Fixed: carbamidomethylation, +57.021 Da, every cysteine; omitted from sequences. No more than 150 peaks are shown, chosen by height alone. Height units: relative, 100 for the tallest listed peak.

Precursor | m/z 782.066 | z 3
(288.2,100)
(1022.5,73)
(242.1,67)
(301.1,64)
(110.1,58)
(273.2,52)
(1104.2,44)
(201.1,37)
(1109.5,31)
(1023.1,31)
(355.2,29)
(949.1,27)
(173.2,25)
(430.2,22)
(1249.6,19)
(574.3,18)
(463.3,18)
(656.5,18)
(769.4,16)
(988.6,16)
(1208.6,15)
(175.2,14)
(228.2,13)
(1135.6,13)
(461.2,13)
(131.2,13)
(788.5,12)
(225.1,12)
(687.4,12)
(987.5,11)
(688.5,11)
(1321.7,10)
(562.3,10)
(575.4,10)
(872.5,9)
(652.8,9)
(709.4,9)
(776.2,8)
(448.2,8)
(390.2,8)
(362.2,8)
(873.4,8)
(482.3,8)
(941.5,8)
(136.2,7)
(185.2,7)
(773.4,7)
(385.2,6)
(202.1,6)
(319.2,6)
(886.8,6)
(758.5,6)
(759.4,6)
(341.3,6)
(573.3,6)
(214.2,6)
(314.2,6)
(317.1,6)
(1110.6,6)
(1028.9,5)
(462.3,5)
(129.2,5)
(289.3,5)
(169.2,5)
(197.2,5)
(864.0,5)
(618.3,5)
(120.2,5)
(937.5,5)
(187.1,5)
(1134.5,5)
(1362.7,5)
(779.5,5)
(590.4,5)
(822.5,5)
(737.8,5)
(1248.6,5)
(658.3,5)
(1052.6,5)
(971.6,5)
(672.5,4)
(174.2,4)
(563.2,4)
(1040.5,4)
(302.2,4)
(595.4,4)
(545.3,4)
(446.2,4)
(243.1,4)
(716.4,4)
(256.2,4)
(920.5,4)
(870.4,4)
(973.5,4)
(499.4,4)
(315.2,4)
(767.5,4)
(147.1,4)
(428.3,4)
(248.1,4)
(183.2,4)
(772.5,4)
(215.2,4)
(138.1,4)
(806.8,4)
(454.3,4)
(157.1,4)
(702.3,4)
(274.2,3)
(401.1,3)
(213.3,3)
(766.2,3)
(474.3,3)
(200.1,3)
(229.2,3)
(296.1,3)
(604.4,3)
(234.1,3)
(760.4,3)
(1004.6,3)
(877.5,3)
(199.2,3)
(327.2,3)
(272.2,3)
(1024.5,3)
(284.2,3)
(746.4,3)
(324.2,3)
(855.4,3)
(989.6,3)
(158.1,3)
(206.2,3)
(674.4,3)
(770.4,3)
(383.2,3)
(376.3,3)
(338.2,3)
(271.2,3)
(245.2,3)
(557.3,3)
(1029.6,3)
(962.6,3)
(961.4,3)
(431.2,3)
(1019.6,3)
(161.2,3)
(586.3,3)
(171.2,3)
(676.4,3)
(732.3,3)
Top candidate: HYFGINWDRDVATPVVADIR, very high
Molecular formula: C107H158N30O30 | Calculated mass: 2343.1760 Da | Explained intensity: 40% | Backbone bonds with an ion: 15 of 19 | Measured neutral mass: 2343.176 Da | Order taken from the database: G4-I5, W7-D8, R9-D10, A17-D18
Assigned peaks: 175.2 is y1, 288.2 is y2, 474.3 is y4, 573.3 is y5, 672.5 is y6, 769.4 is y7, 870.4 is y8, 941.5 is y9, 656.5 is y12++, 949.1 is y17++, 1022.5 is y18++, 1104.2 is y19++, 301.1 is b2, 448.2 is b3, 618.3 is b5, 732.3 is b6, 652.8 is b10++, 788.5 is b13++, 430.2 is b3-H2O, 273.2 is a2, 776.2 is p-H2O+++, 110.1 is imm H, 120.2 is imm F, 136.2 is imm Y, 431.2 is b3-H2O M+1, 770.4 is y7 M+1

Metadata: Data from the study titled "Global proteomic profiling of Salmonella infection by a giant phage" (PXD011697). Experimental condition: organism: Salmonella enterica serovar Typhimurium; material: cells; medium: M9CA medium with glucose. The digestion used trypsin. For these measurements the instrument was Orbitrap Fusion Lumos. Low-resolution MS/MS; allow 0.5 m/z on fragment masses.